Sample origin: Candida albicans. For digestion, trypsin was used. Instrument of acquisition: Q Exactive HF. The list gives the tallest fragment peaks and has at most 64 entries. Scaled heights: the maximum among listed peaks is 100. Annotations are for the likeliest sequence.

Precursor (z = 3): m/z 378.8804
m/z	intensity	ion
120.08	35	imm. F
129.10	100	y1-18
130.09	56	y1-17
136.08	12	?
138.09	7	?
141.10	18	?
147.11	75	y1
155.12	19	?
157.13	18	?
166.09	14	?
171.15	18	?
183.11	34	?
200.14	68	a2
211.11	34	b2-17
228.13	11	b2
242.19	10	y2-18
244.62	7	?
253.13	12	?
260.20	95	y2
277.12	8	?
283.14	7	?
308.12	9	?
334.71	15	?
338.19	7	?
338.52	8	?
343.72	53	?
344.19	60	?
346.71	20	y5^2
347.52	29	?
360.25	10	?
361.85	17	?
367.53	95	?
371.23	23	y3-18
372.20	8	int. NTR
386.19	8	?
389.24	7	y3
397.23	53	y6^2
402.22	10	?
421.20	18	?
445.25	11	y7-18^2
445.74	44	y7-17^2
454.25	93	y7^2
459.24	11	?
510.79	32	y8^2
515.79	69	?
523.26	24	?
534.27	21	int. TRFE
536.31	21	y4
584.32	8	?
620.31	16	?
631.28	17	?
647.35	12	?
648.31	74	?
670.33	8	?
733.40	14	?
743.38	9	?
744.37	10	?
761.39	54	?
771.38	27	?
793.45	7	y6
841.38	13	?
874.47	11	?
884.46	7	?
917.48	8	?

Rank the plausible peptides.
* NLNTRFEIK 0.99

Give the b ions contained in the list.
b2.